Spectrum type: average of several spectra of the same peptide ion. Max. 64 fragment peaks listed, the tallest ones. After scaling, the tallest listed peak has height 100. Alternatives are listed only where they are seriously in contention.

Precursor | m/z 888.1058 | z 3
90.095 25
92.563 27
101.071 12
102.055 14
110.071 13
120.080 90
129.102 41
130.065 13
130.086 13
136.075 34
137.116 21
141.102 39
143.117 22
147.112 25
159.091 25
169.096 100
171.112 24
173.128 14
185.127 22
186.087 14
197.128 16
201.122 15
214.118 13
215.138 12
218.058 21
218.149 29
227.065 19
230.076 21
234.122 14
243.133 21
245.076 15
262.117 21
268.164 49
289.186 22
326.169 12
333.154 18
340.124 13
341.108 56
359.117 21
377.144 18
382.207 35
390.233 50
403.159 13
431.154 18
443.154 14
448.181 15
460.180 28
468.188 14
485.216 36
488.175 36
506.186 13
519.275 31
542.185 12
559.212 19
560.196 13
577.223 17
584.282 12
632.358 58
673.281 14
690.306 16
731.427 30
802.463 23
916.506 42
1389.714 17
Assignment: EN(deam)NFALPAVNCVGTDSINAVLETAAK, 85% / ENN(deam)FALPAVNCVGTDSINAVLETAAK, 10%
These differ only in where the modification sits.
Calculated mass: 2661.2956 Da | Matched intensity: 80% | Bond coverage: 15 of 25 | From protein: Fructose-bisphosphate aldolase class 2 (fbaA, P0AB71) | Protein positions: 27-52
Peak assignments under the best match: 147.11 [y1] | 218.15 [y2] | 289.19 [y3] | 390.23 [y4] | 519.28 [y5] | 632.36 [y6] | 731.43 [y7] | 802.46 [y8] | 916.51 [y9] | 1389.71 [y14] | 245.08 [b2] | 359.12 [b3] | 506.19 [b4] | 577.22 [b5] | 690.31 [b6] | 129.10 [y1-H2O] | 130.09 [y1-NH3] | 201.12 [y2-NH3] | 227.07 [b2-H2O] | 341.11 [b3-H2O] | 488.18 [b4-H2O] | 559.21 [b5-H2O] | 560.20 [b5-NH3] | 673.28 [b6-NH3] | 102.06 [a1] | 141.10 [int(PA-CO)] | 143.12 [int(AV-CO)] | 169.10 [int(PA)] | 171.11 [int(AV)] | 185.13 [int(AL)] | 186.09 [int(NA)] | 214.12 [int(VN)] | 215.14 [int(LE-CO)] | 218.06 [int(NC)] | 230.08 [int(N(deam)N)] | 234.12 [int(NF-CO)] | 243.13 [int(LE)] | 262.12 [int(NF)] | 268.16 [int(PAV)] | 333.15 [int(NFA)] | 377.14 [int(N(deam)NF)] | 382.21 [int(PAVN)] | 448.18 [int(N(deam)NFA)] | 485.22 [int(PAVNC)] | 584.28 [int(PAVNCV)] | 120.08 [F immonium]

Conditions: Source species: Escherichia coli. Fragmentation was carried out by HCD.